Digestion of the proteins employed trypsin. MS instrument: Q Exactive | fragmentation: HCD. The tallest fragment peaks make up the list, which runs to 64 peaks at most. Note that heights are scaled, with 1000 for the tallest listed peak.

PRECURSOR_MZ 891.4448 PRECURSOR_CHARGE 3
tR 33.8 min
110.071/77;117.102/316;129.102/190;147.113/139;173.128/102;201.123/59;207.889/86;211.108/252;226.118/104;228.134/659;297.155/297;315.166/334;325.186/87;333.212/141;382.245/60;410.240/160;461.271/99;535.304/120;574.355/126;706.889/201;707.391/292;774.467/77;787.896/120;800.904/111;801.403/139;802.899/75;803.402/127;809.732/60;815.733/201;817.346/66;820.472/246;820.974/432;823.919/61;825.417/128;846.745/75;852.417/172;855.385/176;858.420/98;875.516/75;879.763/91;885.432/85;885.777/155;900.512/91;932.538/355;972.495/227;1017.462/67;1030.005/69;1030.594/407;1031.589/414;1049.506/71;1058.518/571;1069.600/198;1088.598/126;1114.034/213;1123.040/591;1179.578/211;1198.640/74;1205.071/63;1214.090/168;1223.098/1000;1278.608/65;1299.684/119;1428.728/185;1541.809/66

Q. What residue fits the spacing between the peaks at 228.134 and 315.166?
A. Subtraction gives 87.032, which matches the residue mass of serine (S) (87.032).

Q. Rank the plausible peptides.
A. VQSIEGDNC[+57.0215]KIETEHGTSILQSVK (0.99)

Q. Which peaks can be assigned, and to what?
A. 147.113 (y1); 333.212 (y3); 461.271 (y4); 574.355 (y5); 774.467 (y7); 875.516 (y8); 932.538 (y9); 1069.600 (y10); 535.304 (y10(2+)); 1198.640 (y11); 1299.684 (y12); 1428.728 (y13); 1541.809 (y14); 972.495 (y17(2+)); 1030.005 (y18(2+)); 1058.518 (y19(2+)); 1123.040 (y20(2+)); 1179.578 (y21(2+)); 1223.098 (y22(2+)); 815.733 (y22(3+)); 858.420 (y23(3+)); 228.134 (b2); 315.166 (b3); 129.102 (y1-H2O); 1049.506 (y19-H2O(2+)); 1114.034 (y20-H2O(2+)); 1278.608 (y23-NH3(2+)); 211.108 (b2-NH3); 297.155 (b3-H2O); 410.240 (b4-H2O); 1205.071 (b22-H2O(2+)); 885.432 (precursor-H2O(3+)); 173.128 (internal-SI-CO); 201.123 (internal-SI); 110.071 (imm. H)